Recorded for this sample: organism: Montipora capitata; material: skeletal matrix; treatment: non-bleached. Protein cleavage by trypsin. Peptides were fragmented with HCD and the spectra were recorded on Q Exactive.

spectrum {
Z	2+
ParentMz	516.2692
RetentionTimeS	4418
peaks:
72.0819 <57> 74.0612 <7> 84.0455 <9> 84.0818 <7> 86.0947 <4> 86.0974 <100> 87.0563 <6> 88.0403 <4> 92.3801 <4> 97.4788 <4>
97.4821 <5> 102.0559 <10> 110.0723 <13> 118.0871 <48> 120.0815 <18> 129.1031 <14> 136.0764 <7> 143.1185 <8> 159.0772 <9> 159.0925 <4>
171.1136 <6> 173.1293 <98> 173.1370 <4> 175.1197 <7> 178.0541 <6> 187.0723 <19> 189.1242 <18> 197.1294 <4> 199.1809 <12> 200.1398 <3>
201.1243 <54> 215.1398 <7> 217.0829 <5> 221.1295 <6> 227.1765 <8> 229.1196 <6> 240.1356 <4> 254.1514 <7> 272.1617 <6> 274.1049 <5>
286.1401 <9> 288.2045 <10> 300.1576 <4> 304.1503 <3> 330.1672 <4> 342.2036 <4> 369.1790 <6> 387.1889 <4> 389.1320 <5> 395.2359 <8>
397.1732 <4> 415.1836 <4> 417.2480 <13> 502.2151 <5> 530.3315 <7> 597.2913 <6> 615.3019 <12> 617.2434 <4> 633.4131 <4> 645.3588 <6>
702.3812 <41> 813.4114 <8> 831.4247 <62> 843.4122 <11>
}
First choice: SLEGDIERL (prob. 90%)
PTMs: none
Chemical formula: C43H74N12O17
Precursor error: -5.5 ppm
Fragment matches: 86.0974 is imm L/I | 173.1293 is a2 | 831.4247 is y7 | 201.1243 is b2 | 702.3812 is y6 | 187.0723 is EG internal | 417.2480 is y3 | 615.3019 is b6 | 102.0559 is imm E | 288.2045 is y2 | 84.0455 is imm E-H2O | 286.1401 is GDI internal | 159.0772 is EG-CO internal | 813.4114 is y7-H2O | 530.3315 is y4 | 229.1196 is DI internal | 597.2913 is b6-H2O | 645.3588 is y5 | 369.1790 is b4-H2O | 502.2151 is b5 | 88.0403 is imm D | 387.1889 is b4 | 330.1672 is b3 | 415.1836 is LEGD internal | 300.1576 is LEG internal